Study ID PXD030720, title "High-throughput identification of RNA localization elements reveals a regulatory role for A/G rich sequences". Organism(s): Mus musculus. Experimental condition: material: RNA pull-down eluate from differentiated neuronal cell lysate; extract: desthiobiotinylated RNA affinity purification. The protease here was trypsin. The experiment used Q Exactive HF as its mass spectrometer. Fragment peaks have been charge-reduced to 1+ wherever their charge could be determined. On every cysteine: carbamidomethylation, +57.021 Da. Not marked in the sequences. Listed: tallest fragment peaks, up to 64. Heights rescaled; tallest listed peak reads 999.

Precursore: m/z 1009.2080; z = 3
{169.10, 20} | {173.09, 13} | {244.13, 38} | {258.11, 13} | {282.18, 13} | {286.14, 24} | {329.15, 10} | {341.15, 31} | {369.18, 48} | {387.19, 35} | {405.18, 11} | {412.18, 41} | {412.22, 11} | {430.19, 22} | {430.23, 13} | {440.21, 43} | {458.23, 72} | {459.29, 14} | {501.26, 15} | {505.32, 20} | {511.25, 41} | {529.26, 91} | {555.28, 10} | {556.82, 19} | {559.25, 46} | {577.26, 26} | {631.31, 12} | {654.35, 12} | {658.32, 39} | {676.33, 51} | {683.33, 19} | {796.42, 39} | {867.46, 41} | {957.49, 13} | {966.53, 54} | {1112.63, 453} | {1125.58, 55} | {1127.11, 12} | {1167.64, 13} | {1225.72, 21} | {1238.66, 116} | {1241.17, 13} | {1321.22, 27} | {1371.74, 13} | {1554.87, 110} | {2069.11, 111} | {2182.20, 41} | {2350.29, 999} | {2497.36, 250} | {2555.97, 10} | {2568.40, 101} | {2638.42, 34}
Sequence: ADVTAAFPALGTDQISELIPGKEELNVVK
Confidence: 0.90
Mods: none; Calculated monoisotopic mass: 3024.6019 Da; Precursor mass error: +0.1 ppm; Bonds covered: 12 of 28; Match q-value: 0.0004; Protein's organism: Mus musculus
Peak identities: y4 459.29, y10 1112.63, y10++ 556.82, y11 1225.72, y14 1554.87, y19 2069.11, y20 2182.20, y21++ 1127.11, y22 2350.29, y23 2497.36, y24 2568.40, b3 286.14, b4 387.19, b5 458.23, b6 529.26, b7 676.33, b4-H2O 369.18, b5-H2O 440.21, b6-H2O 511.25, b7-H2O 658.32, a5 430.23, a6 501.26, internal-PA 169.10, internal-TA 173.09, internal-TAA 244.13, internal-PAL 282.18, internal-PGKE 412.22, internal-PALGTD 555.28, internal-PGKEEL 654.35